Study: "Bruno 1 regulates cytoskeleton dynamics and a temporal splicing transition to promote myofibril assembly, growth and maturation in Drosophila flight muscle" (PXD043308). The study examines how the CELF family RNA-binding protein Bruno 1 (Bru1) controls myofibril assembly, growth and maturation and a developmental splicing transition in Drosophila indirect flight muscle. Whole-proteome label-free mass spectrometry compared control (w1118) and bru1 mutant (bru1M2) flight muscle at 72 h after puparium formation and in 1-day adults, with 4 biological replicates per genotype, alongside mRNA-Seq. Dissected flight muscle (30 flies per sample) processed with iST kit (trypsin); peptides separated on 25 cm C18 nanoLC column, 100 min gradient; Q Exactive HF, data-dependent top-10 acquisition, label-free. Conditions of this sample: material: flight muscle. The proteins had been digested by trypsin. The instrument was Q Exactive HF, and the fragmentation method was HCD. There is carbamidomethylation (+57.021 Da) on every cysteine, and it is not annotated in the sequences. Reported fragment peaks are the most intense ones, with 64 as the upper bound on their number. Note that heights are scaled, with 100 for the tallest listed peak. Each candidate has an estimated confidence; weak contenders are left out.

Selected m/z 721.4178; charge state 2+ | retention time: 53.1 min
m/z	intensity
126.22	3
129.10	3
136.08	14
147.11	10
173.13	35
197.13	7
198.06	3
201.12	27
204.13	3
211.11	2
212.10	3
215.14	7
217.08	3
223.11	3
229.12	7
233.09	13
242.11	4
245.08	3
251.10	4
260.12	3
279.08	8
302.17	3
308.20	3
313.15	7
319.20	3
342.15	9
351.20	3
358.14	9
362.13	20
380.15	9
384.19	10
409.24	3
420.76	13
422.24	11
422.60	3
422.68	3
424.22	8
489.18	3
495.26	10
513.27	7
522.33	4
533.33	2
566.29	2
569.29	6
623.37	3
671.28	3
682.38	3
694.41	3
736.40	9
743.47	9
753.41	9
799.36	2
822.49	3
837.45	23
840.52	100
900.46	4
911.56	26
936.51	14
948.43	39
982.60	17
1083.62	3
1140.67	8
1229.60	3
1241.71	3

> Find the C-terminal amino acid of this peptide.
K, that is, lysine.

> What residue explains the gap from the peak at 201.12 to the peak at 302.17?
The two peaks differ by 101.05; this matches threonine (T), residue mass 101.05.

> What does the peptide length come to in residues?
Residues: 15.

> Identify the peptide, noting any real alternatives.
#1 SITGTAAPPLTLTAK: 0.99

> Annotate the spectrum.
y1-H2O 129.10
y1 147.11
a2 173.13
int(IT-H2O) 197.13
b2 201.12
int(IT) 215.14
b3 302.17
int(PPL) 308.20
y3 319.20
int(PPLT) 409.24
y8++ 420.76
b6-H2O 513.27
int(PPLTL) 522.33
y5 533.33
int(PPLTLT) 623.37
y7 743.47
y8 840.52
y9 911.56
y10 982.60
y12 1140.67
y13 1241.71

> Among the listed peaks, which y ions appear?
y1, y3, y5, y7, y8, y9, y10, y12 and y13.

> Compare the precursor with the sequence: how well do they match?
The error is +1.6 ppm relative to the theoretical m/z of 721.4167.

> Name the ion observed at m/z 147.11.
The signal at m/z 147.11 is annotated y1: the last residue (K), charge 1+.

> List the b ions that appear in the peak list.
b2 and b3.